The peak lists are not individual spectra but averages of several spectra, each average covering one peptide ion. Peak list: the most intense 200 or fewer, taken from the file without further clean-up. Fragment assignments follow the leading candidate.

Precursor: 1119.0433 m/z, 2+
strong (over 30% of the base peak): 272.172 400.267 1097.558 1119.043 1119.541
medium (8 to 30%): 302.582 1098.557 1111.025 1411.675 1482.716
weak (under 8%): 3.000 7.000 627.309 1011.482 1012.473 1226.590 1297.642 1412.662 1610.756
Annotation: 400.27 -> y3 +PRK, 1097.56 -> y9, 1226.59 -> y10 +E, 1297.64 -> y11 +A, 1411.68 -> y12 +N, 1482.72 -> y13 +A, 1610.76 -> y14 +Q, 627.31 -> b5, 1011.48 -> b9, 1119.04 -> precursor(2+), 1012.47 -> b9 M+1, 1098.56 -> y9 M+1, 1119.54 -> precursor(2+) M+1, 1412.66 -> y12 M+1
Proposed peptides: {"LEQQQQANAEPEEQVDPRK": "very likely"}
Modifications: none
Formula: C92H149N29O36
Calculated mass: 2236.0720 Da
Share of listed intensity explained: 85%
Cleavages seen: 7 of 18
Residues whose order the peaks leave open: L1-Q5, P11-D16, P17-K19

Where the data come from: Sample organism: Escherichia coli. The technique used to fragment the peptides was HCD.